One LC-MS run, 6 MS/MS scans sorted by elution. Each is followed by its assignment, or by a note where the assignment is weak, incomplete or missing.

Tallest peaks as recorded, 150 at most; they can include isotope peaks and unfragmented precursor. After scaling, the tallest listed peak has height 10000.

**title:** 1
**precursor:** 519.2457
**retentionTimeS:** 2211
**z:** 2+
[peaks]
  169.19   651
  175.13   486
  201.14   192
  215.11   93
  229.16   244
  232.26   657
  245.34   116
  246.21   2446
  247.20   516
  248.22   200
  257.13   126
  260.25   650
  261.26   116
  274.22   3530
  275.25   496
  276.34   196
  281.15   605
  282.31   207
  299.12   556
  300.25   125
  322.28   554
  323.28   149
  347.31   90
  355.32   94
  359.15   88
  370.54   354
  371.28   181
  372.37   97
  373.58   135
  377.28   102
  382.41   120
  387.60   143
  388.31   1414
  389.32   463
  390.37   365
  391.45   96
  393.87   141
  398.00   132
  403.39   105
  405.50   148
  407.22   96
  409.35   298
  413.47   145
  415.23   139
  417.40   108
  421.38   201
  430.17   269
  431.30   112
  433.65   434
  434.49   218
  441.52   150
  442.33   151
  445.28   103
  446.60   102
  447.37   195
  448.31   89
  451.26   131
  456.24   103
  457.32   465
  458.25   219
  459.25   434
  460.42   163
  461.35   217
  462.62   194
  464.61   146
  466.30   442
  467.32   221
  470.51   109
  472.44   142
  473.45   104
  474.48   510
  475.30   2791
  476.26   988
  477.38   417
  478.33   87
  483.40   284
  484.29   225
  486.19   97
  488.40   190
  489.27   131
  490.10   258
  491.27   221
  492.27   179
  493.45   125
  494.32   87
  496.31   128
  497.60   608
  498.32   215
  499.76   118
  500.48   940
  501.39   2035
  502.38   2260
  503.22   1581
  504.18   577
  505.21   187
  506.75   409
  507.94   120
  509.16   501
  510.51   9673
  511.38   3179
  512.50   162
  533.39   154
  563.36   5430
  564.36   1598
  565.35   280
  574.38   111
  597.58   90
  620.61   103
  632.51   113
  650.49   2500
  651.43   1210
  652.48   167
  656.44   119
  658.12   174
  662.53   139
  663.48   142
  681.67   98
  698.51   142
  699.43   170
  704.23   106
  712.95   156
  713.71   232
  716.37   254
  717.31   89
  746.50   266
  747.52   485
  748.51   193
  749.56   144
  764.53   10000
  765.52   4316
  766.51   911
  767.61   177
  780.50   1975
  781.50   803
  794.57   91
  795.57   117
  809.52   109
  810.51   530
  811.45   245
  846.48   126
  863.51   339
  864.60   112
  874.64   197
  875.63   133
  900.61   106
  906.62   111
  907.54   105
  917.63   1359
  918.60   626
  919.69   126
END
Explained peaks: 175.13 y1, 322.28 y2, 409.35 y3, 466.30 y4, 563.36 y5, 650.49 y6, 764.53 y7, 274.22 b2, 388.31 b3, 475.30 b4, 716.37 b7, 746.50 y7-H2O, 747.52 y7-NH3, 457.32 b4-H2O, 246.21 a2, 510.51 p-H2O++, 389.32 b3 iso1, 476.26 b4 iso1, 564.36 y5 iso1, 651.43 y6 iso1, 717.31 b7 iso1, 748.51 y7-NH3 iso1, 765.52 y7 iso1
Ranked matches: {"C[Propionamide]VNSPGSFR": "more likely than not"}

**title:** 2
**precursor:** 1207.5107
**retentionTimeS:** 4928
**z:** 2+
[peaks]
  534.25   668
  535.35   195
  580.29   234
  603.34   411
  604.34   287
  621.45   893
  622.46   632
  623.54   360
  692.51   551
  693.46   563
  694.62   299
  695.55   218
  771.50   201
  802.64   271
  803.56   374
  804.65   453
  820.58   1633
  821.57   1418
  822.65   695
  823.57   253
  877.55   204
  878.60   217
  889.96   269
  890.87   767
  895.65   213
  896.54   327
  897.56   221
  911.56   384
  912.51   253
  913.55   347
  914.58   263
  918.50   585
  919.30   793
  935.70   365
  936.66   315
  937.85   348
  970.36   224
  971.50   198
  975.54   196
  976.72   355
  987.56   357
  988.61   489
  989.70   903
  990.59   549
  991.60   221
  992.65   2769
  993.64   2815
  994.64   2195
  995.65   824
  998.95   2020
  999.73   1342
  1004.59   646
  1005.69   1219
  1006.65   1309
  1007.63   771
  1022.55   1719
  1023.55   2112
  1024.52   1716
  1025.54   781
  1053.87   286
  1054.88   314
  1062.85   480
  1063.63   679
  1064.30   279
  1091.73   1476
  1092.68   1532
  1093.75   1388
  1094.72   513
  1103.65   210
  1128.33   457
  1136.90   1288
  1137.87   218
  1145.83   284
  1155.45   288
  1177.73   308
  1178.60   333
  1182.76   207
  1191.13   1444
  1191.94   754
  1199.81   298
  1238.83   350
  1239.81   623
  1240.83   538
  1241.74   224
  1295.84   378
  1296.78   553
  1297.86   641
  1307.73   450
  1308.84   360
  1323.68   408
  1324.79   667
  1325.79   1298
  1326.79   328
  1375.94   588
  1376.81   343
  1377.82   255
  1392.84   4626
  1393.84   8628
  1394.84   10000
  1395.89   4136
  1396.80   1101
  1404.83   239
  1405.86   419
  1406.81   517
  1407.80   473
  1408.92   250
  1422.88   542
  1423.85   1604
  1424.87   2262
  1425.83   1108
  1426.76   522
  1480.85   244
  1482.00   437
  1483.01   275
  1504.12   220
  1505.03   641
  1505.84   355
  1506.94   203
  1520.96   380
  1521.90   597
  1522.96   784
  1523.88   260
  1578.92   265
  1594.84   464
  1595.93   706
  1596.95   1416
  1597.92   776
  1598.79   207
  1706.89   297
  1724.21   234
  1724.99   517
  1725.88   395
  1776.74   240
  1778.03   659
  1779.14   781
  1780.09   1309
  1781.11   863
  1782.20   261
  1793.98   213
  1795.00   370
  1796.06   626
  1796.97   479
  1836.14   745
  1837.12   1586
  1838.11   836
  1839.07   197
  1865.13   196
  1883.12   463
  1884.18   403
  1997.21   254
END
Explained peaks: 621.45 y5, 692.51 y6, 820.58 y7, 935.70 y8, 992.65 y9, 1091.73 y10, 1238.83 y11, 1392.84 y13, 1520.96 y14, 1778.03 y16, 580.29 b5, 1022.55 b9, 1323.68 b12, 1422.88 b13, 1594.84 b15, 1793.98 b17, 803.56 y7-NH3, 975.54 y9-NH3, 877.55 b8-NH3, 1004.59 b9-H2O, 1404.83 b13-H2O, 1779.14 y16 iso1
Ranked matches: {"GSFQC[Carbamidomethyl]GPC[Carbamidomethyl]QPGFVGDQASGC[Carbamidomethyl]QR[Methyl]": "highly likely"}
Mass error: +2.9 ppm; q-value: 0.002

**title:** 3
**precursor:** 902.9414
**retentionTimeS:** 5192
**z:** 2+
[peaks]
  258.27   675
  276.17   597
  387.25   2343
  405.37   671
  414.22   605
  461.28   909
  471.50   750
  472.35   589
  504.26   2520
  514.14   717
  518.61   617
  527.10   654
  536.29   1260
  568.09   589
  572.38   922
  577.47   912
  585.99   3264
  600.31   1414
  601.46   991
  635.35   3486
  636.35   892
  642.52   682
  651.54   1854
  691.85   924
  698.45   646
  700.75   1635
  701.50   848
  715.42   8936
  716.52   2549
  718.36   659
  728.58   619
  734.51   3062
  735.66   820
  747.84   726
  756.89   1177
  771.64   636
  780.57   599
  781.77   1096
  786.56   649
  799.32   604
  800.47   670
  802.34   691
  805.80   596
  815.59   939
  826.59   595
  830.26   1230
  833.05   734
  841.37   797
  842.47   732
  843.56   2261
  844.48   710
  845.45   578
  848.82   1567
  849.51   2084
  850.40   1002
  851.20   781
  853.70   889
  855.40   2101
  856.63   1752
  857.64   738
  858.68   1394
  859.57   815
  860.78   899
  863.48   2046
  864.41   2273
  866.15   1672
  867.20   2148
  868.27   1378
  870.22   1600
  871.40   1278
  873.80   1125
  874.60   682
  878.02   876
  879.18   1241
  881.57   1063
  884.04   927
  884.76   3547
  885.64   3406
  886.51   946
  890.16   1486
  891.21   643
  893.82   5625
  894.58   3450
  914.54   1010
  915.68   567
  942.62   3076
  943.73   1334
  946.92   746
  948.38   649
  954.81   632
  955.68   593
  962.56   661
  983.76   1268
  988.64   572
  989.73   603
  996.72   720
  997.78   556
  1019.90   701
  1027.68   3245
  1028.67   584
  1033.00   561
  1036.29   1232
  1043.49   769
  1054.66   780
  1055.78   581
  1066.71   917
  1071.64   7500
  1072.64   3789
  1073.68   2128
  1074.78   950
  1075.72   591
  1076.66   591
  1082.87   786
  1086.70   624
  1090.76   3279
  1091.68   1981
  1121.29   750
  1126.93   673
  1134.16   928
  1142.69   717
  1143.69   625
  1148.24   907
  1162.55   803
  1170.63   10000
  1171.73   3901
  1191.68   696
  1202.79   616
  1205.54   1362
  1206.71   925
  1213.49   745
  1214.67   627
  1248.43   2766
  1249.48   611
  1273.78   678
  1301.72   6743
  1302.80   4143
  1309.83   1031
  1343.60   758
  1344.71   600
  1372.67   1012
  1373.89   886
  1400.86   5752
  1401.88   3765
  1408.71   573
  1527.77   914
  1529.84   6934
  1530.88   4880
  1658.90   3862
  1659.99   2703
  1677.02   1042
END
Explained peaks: 276.17 y2, 405.37 y3, 504.26 y4, 635.35 y5, 734.51 y6, 863.48 y7, 962.56 y8, 1090.76 y9, 1205.54 y10, 471.50 b5, 600.31 b6, 715.42 b7, 843.56 b8, 942.62 b9, 1071.64 b10, 1170.63 b11, 585.99 b11++, 1301.72 b12, 651.54 b12++, 1400.86 b13, 1529.84 b14, 1658.90 b15, 258.27 y2-H2O, 698.45 b7-NH3, 1054.66 b10-NH3, 572.38 a6, 914.54 a9, 1142.69 a11, 1273.78 a12, 893.82 p-H2O++, 636.35 y5 iso1, 735.66 y6 iso1, 844.48 b8 iso1, 943.73 b9 iso1, 1055.78 b10-NH3 iso1, 1072.64 b10 iso1, 1091.68 y9 iso1, 1171.73 b11 iso1, 1206.71 y10 iso1, 1302.80 b12 iso1, 1401.88 b13 iso1, 1530.88 b14 iso1, 1659.99 b15 iso1
Ranked matches: {"RGSIGEN[Deamidated]QVEVMVEEK": "almost certain"}
Mass error: +0.5 ppm; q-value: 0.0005

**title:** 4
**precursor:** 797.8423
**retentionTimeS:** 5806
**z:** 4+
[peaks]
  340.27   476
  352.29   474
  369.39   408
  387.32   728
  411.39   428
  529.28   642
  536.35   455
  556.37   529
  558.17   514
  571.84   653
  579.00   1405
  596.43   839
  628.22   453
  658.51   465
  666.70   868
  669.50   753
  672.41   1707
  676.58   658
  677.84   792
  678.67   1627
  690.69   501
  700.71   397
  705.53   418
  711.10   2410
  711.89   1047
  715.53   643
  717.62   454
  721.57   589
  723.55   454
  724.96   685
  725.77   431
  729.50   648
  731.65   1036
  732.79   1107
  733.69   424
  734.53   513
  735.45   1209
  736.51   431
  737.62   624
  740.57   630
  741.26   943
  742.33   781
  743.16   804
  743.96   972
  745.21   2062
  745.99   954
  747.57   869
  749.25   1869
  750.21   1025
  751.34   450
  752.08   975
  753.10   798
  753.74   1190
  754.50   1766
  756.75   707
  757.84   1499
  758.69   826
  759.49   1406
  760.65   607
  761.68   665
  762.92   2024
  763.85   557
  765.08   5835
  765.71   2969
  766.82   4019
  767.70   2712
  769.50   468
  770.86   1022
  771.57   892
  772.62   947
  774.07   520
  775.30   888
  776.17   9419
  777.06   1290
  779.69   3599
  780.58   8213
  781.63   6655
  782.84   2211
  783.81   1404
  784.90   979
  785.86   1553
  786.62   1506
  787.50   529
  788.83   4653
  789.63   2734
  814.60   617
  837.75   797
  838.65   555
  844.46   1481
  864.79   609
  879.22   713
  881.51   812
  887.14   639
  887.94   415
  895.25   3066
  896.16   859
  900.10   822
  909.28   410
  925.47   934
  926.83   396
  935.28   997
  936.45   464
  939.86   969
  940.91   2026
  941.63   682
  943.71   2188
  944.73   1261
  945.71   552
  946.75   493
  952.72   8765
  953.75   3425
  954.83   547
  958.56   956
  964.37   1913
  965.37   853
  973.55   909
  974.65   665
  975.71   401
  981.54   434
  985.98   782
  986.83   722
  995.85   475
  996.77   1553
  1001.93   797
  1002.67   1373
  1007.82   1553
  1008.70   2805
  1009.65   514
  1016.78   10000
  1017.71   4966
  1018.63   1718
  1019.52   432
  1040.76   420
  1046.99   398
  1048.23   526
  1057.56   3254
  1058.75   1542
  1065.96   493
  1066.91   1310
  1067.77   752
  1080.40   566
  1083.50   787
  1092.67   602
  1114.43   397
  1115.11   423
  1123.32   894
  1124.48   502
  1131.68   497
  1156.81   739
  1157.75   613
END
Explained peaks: -
Ranked matches: no confident match

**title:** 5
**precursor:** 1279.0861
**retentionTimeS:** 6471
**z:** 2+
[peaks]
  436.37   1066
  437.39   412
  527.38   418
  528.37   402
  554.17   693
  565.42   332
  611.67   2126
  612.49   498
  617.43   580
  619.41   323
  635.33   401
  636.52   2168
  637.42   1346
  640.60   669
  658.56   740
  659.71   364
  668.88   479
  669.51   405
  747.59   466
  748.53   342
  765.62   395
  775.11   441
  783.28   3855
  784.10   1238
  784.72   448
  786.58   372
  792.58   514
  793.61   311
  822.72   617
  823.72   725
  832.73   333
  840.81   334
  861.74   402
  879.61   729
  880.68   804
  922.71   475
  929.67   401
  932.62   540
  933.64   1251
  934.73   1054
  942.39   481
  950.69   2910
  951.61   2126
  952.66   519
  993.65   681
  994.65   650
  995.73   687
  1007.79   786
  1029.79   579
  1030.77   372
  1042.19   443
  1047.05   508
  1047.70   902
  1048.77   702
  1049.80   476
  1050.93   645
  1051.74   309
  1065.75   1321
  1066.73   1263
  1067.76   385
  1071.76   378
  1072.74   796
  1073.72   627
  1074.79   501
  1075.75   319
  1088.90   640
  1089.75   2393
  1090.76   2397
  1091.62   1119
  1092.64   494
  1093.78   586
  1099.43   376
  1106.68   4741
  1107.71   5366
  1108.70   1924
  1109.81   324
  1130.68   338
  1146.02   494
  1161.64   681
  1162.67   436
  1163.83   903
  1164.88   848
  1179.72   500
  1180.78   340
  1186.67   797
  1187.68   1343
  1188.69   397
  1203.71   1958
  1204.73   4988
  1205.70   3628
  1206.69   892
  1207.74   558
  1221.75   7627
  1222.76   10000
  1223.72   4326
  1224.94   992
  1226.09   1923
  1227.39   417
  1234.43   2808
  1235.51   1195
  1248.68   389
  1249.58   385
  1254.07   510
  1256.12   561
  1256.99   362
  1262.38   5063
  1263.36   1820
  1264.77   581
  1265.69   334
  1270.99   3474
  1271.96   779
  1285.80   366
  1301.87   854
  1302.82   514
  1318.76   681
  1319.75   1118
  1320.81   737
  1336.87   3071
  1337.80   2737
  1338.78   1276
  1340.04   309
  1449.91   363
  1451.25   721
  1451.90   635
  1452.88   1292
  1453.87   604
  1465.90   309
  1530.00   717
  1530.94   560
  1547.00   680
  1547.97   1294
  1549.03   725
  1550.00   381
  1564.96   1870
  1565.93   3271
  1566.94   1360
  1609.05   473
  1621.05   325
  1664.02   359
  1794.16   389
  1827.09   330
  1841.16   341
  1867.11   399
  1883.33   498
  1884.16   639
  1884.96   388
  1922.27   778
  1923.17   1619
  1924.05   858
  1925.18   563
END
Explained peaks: 436.37 y3, 565.42 y4, 636.52 y5, 765.62 y6, 822.72 y7, 950.69 y8, 1106.68 y9, 1336.87 y11, 1465.90 y12, 1564.96 y13, 783.28 y13++, 1163.83 y20++, 658.56 b6, 993.65 b9, 1451.90 b13, 747.59 y6-H2O, 932.62 y8-H2O, 933.64 y8-NH3, 1089.75 y9-NH3, 1547.97 y13-NH3, 527.38 b5-H2O, 640.60 b6-H2O, 1203.71 b11-H2O or y10-H2O, 1221.75 y10 or b11, 1319.75 b12-NH3 or y11-NH3, 437.39 y3 iso1, 659.71 b6 iso1, 951.61 y8 iso1, 1337.80 y11 iso1, 1549.03 y13-NH3 iso1
Ranked matches: {"AC[Carbamidomethyl]LISLGYDVEN[Deamidated]DRQGEAEFNR": "about even", "AC[Carbamidomethyl]LISLGYDVENDRQ[Deamidated]GEAEFNR": "less likely", "AC[Carbamidomethyl]LISLGYDVENDRQGEAEFN[Deamidated]R": "less likely"}
The doubt is over which residue is modified.

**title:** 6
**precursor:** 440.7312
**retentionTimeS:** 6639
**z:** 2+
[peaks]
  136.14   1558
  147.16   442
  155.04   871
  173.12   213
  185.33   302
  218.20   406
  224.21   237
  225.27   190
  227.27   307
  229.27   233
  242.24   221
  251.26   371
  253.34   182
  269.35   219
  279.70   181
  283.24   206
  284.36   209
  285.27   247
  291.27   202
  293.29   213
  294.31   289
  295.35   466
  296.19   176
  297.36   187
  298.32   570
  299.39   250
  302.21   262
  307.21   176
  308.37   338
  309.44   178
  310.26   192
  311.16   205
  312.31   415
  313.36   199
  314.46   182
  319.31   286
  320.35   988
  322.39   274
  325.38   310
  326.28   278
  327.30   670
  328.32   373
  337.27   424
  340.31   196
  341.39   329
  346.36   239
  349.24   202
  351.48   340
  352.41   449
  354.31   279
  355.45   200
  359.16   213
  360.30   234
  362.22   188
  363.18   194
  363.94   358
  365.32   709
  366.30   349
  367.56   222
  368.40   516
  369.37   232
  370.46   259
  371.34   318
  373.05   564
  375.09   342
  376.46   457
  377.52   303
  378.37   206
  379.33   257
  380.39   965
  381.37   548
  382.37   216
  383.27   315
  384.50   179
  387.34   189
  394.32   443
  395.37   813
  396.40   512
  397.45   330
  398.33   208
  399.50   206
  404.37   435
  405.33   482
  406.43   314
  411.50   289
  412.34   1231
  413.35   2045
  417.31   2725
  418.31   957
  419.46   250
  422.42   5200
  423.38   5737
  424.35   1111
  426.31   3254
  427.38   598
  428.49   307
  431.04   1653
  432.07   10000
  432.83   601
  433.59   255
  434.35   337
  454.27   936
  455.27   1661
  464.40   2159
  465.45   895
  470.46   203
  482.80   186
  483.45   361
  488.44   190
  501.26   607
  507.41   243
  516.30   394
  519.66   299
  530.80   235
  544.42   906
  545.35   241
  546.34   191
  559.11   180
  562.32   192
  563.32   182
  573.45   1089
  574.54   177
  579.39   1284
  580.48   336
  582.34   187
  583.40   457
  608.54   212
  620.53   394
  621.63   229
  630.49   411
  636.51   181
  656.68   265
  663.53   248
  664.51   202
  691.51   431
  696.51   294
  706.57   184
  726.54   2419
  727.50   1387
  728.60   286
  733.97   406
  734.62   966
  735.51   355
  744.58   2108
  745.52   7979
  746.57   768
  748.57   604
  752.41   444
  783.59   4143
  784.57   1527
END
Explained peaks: 147.16 y1, 218.20 y2, 365.32 y3, 464.40 y4, 579.39 y5, 726.54 y6, 783.59 y7, 302.21 b3, 417.31 b4, 516.30 b5, 663.53 b6, 734.62 b7, 432.07 p-H2O++, 418.31 b4 iso1, 465.45 y4 iso1, 580.48 y5 iso1, 727.50 y6 iso1, 735.51 b7 iso1, 784.57 y7 iso1
Ranked matches: {"PGFDVFAK": "almost certain"}
Mass error: -1.4 ppm; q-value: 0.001

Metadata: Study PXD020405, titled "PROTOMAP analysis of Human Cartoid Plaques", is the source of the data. Sample source (organism): Homo sapiens. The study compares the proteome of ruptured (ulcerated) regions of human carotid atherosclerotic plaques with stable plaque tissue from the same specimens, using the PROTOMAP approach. 100 µg protein extract separated on 10% SDS-PAGE; each lane cut into 22 bands, in-gel trypsin digestion; label-free LC-MS/MS on LTQ or LTQ Orbitrap Velos. Recorded for this sample: material: carotid atherosclerotic plaque tissue; clinical group: carotid atherosclerosis; method: SDS-PAGE in-gel tryptic digest, label-free LC-MS/MS; fraction: gel band 5. The protein sample was treated with trypsin for digestion. Fragmentation mode: CID. MS2 resolution: low (0.5 m/z tolerance).